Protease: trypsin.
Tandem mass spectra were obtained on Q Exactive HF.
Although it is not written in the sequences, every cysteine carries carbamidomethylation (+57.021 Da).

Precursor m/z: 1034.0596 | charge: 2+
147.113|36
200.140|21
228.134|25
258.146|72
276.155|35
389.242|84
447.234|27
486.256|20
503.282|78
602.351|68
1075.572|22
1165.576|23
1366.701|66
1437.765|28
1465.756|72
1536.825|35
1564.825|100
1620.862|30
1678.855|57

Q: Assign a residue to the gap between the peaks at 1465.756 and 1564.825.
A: For a gap of 99.069, the match is valine (V), with residue mass 99.068.

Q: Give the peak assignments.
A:
ion	m/z
y(1) +K	147.11
y(2) +E	276.16
y(3) +L	389.24
y(4) +N	503.28
y(5) +V	602.35
y(13)	1620.86
b(4)	447.23
b(9)	1075.57
b(11) +YQ	1366.70
b(12) +V	1465.76
b(13) +V	1564.83
b(14) +N	1678.86
y(2)-H2O	258.15
y(4)-NH3	486.26
a(12)	1437.77
a(13)	1536.83
int(QV-CO)	200.14
int(QV)	228.13

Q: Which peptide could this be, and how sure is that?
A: GFKNPFRVEYQVVNLEK (99%)

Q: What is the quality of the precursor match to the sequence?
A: Error in ppm: +4.7 (calculated m/z 1034.0547).